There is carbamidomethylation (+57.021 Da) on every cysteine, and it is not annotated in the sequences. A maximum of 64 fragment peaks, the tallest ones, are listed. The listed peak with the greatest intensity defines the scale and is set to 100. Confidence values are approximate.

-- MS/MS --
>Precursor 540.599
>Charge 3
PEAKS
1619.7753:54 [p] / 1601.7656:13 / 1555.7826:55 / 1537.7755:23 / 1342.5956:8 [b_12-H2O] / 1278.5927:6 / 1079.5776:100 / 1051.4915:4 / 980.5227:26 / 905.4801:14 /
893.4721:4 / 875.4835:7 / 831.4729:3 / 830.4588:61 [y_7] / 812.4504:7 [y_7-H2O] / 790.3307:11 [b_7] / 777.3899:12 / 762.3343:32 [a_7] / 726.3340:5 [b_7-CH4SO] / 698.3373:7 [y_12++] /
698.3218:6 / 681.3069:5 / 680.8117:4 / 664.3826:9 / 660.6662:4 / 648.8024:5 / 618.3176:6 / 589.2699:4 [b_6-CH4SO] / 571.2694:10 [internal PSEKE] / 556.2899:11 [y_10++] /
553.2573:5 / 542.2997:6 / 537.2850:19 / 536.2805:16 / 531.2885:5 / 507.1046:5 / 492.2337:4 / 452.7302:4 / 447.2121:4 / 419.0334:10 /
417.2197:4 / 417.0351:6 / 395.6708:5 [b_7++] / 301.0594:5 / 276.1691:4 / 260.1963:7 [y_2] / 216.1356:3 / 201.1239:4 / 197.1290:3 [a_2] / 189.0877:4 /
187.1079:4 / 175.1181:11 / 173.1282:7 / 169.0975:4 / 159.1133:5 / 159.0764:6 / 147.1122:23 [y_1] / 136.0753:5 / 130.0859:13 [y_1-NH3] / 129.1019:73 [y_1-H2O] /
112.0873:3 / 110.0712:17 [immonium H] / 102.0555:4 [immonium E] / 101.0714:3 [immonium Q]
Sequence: (pyro)-QLM(ox)HSGHPSEKEIK
ID confidence: 0.90
PTMs: cyclisation to pyroglutamate on the N-terminus and oxidation on M3 | Molecular formula: C69H110N20O23S | Calculated mass: 1618.7773 Da | Matched intensity: 44% | Cleavages seen: 5 of 13 | Source protein: Spectrin beta chain, non-erythrocytic 1 (SPTBN1, Q01082) | Measured neutral mass: 1618.775 Da | Order not shown by the fragments: Q1-L2, M3-H4, S5-H7, P8-E12

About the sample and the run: organism=Homo sapiens. Digestion of the proteins employed trypsin. Acquisition was done on Q Exactive. These are deconvoluted peaks, so an ion of higher charge, the precursor included, can appear at its 1+ m/z.